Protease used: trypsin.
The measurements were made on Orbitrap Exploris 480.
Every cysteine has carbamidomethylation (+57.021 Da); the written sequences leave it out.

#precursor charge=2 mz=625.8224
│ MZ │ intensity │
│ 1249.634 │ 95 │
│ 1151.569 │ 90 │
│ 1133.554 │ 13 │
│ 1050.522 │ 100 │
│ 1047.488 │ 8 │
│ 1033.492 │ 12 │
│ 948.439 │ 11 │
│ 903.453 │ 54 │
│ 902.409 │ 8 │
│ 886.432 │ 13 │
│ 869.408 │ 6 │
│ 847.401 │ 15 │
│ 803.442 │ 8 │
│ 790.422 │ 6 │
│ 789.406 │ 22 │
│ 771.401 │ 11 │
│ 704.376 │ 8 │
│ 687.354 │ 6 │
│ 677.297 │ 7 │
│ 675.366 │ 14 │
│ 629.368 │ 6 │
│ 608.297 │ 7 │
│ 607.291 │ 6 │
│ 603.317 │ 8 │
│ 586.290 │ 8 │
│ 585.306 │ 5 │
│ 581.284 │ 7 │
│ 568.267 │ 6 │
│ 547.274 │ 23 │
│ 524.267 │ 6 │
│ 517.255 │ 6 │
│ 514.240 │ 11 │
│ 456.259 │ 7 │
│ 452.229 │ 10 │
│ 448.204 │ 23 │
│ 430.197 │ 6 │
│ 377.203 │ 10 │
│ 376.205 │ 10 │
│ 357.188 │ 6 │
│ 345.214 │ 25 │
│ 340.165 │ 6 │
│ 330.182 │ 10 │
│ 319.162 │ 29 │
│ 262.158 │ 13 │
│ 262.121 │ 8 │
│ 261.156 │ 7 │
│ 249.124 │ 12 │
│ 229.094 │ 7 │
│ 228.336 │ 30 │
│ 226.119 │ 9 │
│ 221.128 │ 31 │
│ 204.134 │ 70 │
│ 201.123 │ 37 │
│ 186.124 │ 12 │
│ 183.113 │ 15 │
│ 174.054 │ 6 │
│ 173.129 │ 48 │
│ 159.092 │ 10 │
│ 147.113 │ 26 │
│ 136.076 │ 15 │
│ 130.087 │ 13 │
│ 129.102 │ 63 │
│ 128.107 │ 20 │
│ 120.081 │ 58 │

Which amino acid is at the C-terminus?
K, lysine.

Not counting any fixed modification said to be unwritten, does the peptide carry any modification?
Negative.

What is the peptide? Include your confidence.
* VTFNNKVEDGK, confident

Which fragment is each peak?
{"1050.522": "y9", "1151.569": "y10", "204.134": "y2", "129.102": "y1-H2O", "120.081": "immonium F", "903.453": "y8", "173.129": "a2", "201.123": "b2", "221.128": "TF-CO internal", "319.162": "y3", "147.113": "y1", "448.204": "y4", "547.274": "y5", "789.406": "y7", "183.113": "b2-H2O", "675.366": "y6", "886.432": "y8-NH3", "1133.554": "y10-H2O", "130.087": "y1-NH3", "249.124": "TF internal", "186.124": "y2-H2O", "1033.492": "y9-NH3", "771.401": "y7-H2O", "330.182": "b3-H2O", "452.229": "y8++", "704.376": "b6", "262.121": "FN internal", "803.442": "b7", "229.094": "NN internal", "456.259": "NNKV internal", "357.188": "NNK internal", "517.255": "y9-NH3++", "524.267": "b9++", "687.354": "b6-NH3", "430.197": "y4-H2O"}

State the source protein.
PilA1 (pilA1, B6SE73), residues 104 to 114.